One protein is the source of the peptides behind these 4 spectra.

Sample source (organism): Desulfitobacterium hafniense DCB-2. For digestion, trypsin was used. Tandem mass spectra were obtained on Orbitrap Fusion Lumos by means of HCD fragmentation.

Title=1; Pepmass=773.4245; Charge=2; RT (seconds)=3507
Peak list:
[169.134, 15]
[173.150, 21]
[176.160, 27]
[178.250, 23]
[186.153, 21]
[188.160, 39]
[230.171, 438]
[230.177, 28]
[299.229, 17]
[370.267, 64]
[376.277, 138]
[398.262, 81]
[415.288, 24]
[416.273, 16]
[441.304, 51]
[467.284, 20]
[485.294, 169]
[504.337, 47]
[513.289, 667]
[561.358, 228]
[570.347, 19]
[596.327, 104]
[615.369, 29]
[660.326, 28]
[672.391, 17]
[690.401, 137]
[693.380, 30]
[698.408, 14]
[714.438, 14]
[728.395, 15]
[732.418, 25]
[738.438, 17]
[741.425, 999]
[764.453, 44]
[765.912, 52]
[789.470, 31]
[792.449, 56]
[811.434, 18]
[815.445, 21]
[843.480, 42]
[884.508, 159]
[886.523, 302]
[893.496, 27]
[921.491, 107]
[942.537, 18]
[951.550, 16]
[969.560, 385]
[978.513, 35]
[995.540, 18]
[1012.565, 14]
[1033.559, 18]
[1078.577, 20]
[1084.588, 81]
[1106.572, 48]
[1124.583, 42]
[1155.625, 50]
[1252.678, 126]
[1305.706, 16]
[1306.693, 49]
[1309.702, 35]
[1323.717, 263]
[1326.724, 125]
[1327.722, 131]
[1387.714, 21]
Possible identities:
1. (+229.16)-PADM(+15.99)PVEGQK(+229.16), probability 0.99
Assignments: 230.171 (whole tag); 299.229 (a1); 370.267 (a2); 376.277 (y1); 398.262 (b2); 485.294 (a3); 504.337 (y2); 513.289 (b3); 561.358 (y3); 596.327 (b4-CH4SO); 660.326 (b4); 672.391 (y4-H2O); 690.401 (y4); 693.380 (b5-CH4SO); 741.425 (prec-CH4SO(2+)); 789.470 (y5); 792.449 (b6-CH4SO); 886.523 (y6); 921.491 (b7-CH4SO); 969.560 (y7-CH4SO); 978.513 (b8-CH4SO); 1033.559 (y7); 1084.588 (y8-CH4SO); 1106.572 (b9-CH4SO); 1155.625 (y9-CH4SO)

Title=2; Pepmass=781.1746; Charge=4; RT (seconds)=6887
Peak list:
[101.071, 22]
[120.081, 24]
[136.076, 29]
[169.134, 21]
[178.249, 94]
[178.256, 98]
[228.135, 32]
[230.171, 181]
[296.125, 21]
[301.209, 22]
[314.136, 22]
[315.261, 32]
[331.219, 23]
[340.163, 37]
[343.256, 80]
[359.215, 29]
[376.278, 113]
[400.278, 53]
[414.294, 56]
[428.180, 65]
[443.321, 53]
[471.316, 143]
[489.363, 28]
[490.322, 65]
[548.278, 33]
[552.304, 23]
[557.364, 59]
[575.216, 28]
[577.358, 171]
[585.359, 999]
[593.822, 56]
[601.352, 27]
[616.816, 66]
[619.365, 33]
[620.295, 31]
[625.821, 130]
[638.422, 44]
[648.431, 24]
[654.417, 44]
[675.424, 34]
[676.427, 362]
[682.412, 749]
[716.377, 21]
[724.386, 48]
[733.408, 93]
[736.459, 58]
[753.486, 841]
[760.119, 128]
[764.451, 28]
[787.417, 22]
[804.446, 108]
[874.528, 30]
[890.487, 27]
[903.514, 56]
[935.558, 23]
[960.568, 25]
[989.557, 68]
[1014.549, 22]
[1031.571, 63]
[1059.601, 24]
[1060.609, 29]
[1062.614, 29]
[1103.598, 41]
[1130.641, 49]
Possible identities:
1. (+229.16)-AIYVPTDNM(+15.99)VVSAAQSVVQVANENK(+229.16), probability 0.99
Assignments: 101.071 (immonium Q); 136.076 (immonium Y); 230.171 (whole tag); 296.125 (internal PTD-H2O); 301.209 (b1); 314.136 (internal PTD); 376.278 (y1); 414.294 (b2); 428.180 (internal PTDN); 490.322 (y2); 575.216 (internal PTDNM(+15.99)); 577.358 (b3); 601.352 (y3-H2O); 619.365 (y3); 648.431 (a4); 676.427 (b4); 716.377 (y4-NH3); 733.408 (y4); 787.417 (y5-NH3); 804.446 (y5); 874.528 (b6); 903.514 (y6); 989.557 (b7); 1014.549 (y7-NH3); 1031.571 (y7); 1103.598 (b8); 1130.641 (y8)

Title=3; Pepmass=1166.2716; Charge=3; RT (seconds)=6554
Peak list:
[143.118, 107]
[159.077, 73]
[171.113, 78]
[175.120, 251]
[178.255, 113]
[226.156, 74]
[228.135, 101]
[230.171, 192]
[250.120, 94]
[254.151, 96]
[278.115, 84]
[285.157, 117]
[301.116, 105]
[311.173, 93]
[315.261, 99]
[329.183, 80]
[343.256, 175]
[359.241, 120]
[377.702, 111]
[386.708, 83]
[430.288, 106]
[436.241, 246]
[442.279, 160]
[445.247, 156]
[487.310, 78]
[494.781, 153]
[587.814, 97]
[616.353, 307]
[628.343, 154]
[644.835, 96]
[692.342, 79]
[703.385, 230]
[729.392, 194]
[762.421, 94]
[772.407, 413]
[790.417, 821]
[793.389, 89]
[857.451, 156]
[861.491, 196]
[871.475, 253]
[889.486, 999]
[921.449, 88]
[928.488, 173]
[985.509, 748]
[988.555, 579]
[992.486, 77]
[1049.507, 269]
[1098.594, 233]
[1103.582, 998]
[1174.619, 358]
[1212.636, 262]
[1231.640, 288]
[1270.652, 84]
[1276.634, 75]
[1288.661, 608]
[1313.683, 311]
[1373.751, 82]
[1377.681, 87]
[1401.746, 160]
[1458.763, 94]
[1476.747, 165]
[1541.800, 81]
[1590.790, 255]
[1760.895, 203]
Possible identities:
1. (+229.16)-ISGESSVVDAGGLGTIGINYTNLGAQTGEM(+15.99)ALR, probability 0.99
Assignments: 143.118 (internal GL-CO); 159.077 (internal GT); 171.113 (internal GL); 175.120 (y1); 228.135 (internal IN); 230.171 (whole tag); 250.120 (internal NY-CO); 278.115 (internal NY); 285.157 (internal GIN); 301.116 (internal DAGG); 311.173 (internal TNL-H2O); 315.261 (a1); 329.183 (internal TNL); 343.256 (b1); 359.241 (y3); 430.288 (b2); 442.279 (y4-CH4SO); 487.310 (b3); 616.353 (b4); 628.343 (y6-CH4SO); 692.342 (y6); 703.385 (b5); 729.392 (y7-CH4SO); 762.421 (a6); 772.407 (b6-H2O); 790.417 (b6); 793.389 (y7); 857.451 (y8-CH4SO); 861.491 (a7); 871.475 (b7-H2O); 889.486 (b7); 921.449 (y8); 928.488 (y9-CH4SO); 985.509 (y10-CH4SO); 988.555 (b8); 992.486 (y9); 1049.507 (y10); 1098.594 (y11-CH4SO); 1103.582 (b9); 1174.619 (b10); 1212.636 (y12-CH4SO); 1231.640 (b11); 1270.652 (b12-H2O); 1276.634 (y12); 1288.661 (b12); 1313.683 (y13-CH4SO); 1373.751 (a13); 1377.681 (y13); 1401.746 (b13); 1458.763 (b14); 1476.747 (y14-CH4SO); 1541.800 (b15-H2O); 1590.790 (y15-CH4SO); 1760.895 (y17-CH4SO)

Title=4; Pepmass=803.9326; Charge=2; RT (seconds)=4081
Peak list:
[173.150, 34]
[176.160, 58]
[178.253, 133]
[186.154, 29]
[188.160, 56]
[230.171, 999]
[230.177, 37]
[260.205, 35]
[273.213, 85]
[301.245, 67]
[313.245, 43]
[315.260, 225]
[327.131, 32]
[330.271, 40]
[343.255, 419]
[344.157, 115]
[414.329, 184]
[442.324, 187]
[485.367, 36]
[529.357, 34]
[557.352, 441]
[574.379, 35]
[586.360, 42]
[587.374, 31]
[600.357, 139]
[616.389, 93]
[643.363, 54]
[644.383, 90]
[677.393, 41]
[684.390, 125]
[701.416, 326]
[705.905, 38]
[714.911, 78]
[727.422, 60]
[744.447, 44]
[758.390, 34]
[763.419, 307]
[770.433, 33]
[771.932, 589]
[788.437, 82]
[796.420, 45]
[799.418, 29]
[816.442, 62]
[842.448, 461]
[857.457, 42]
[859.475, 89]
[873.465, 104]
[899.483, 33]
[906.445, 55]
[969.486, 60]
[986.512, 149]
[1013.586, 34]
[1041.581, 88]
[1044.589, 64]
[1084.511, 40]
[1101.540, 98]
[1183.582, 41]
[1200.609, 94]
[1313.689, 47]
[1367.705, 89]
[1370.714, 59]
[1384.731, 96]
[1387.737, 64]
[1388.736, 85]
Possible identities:
1. (+229.16)-LVDSM(+15.99)DK(+229.16)PGGN, probability 0.99
Assignments: 230.171 (whole tag); 315.260 (a1); 327.131 (y4-NH3); 343.255 (b1); 344.157 (y4); 414.329 (a2); 442.324 (b2); 529.357 (a3); 557.352 (b3); 616.389 (a4); 644.383 (b4); 684.390 (y5-NH3); 701.416 (y5); 727.422 (b5-CH4SO); 771.932 (prec-CH4SO(2+)); 799.418 (y6-NH3); 816.442 (y6); 842.448 (b6-CH4SO); 899.483 (y7-CH4SO); 906.445 (b6); 986.512 (y8-CH4SO); 1101.540 (y9-CH4SO); 1200.609 (y10-CH4SO)

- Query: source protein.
  ABC transporter substrate-binding protein (Dhaf_2828, B8FXD3).

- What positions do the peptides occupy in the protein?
  LVDSMDKPGGN (146-156), AIYVPTDNMVVSAAQSVVQVANENK (236-260), ISGESSVVDAGGLGTIGINYTNLGAQTGEMALR (264-296), PADMPVEGQK (303-312).

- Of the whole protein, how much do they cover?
  23% coverage, from 79 of 341 residues.